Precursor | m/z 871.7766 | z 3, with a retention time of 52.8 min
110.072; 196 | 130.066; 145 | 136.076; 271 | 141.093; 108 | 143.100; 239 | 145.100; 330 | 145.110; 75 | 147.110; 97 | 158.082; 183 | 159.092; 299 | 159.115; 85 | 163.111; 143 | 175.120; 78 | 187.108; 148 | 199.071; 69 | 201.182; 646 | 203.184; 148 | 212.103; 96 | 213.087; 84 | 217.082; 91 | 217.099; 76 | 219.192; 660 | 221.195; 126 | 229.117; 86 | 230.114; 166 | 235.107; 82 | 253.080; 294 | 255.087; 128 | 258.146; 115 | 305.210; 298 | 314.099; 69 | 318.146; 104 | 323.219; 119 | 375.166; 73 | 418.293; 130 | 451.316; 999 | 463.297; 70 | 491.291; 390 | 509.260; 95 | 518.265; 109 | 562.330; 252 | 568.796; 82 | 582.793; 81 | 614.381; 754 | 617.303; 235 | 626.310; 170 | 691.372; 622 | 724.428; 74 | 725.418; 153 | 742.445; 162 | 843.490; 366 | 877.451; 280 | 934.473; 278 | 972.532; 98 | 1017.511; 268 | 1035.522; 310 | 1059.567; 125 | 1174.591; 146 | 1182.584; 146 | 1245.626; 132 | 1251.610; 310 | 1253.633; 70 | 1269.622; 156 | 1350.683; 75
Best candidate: [+304.2054]-WAEWGTFSVADSETQYK[+304.2054]
ID confidence: almost certain, 99%
Other possibilities: nothing close
Chemical formula: C106[13C]14H173N27[15N]2O36; Error: +2.7 ppm; Share of listed intensity explained: 58%; Bond coverage: 16 of 16; Observed mass: 2612.308 Da; Residues whose order the peaks leave open: none
Matched peaks:
136.076 → Imm-Y
159.092 → Imm-W
187.108 → int SV
199.071 → int SE-H2O
212.103 → int TQ-H2O
217.082 → int SE
217.099 → int FS-H2O
230.114 → int TQ
235.107 → int FS
258.146 → int SVA
451.316 → y1+
463.297 → a1+
491.291 → b1+
562.330 → b2+
614.381 → y2+
691.372 → b3+
724.428 → y3-H2O+
725.418 → y3-NH3+
742.445 → y3+
843.490 → y4+
877.451 → b4+
934.473 → b5+
972.532 → y5+
1017.511 → b6-H2O+
1035.522 → b6+
1059.567 → y6+
1174.591 → y7+
1182.584 → b7+
1245.626 → y8+
1251.610 → b8-H2O+
1269.622 → b8+
1350.683 → b9-H2O+

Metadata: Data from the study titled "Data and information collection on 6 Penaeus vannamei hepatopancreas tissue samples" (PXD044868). The specimen is from Penaeus vannamei. The sample: material: hepatopancreas; treatment: white spot syndrome virus infection; time: 12 h post infection. Protease: trypsin. Measurements were performed with Q Exactive HF as the instrument.